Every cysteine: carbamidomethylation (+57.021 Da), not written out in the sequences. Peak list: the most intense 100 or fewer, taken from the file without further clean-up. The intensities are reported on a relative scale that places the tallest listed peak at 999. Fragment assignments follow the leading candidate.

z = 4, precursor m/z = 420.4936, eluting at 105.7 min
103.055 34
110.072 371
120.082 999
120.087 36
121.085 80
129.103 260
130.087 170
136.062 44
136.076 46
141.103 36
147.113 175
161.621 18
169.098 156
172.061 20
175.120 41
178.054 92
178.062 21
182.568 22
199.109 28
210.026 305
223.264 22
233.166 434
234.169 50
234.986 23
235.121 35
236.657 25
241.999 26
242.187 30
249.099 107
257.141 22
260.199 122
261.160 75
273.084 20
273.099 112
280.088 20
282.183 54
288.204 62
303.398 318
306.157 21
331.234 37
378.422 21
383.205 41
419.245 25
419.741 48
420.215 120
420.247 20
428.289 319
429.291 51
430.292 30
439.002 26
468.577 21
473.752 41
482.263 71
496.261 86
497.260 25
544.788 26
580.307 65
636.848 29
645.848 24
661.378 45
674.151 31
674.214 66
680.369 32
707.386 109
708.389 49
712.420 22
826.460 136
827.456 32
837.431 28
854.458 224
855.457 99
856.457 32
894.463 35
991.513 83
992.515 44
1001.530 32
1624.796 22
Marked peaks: {"147.113": "y1+", "260.199": "y2+", "331.234": "y3+", "428.289": "y4+", "712.420": "y6+", "826.460": "y7+", "661.378": "y11++", "261.160": "b2+", "129.103": "y1-H2O+", "130.087": "y1-NH3+", "242.187": "y2-H2O+", "233.166": "a2+", "141.103": "PA-CO internal", "169.098": "PA internal", "235.121": "HP internal", "282.183": "PAL internal", "306.157": "HPA internal", "383.205": "PER internal", "419.245": "HPAL internal", "707.386": "PERLPN internal", "110.072": "imm H", "120.082": "imm F", "121.085": "imm F isotope", "234.169": "a2+ isotope", "429.291": "y4+ isotope", "430.292": "y4+ 2nd isotope", "708.389": "PERLPN internal isotope", "827.456": "y7+ isotope"}
Proposed peptide: LFPERLPNFHPALK, 0.99
Monoisotopic mass: 1677.9355 Da; Cleavages seen: 8 of 13; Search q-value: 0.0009; From protein: RH49330p (Sccpdh2, Q9VG81); Location: 212-225; Taxon: Drosophila melanogaster; Precursor neutral mass: 1677.945 Da

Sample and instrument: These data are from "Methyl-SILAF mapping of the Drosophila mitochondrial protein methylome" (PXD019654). This sample is of Drosophila melanogaster origin. Proteolysis: trypsin. Note that fragmentation was by HCD.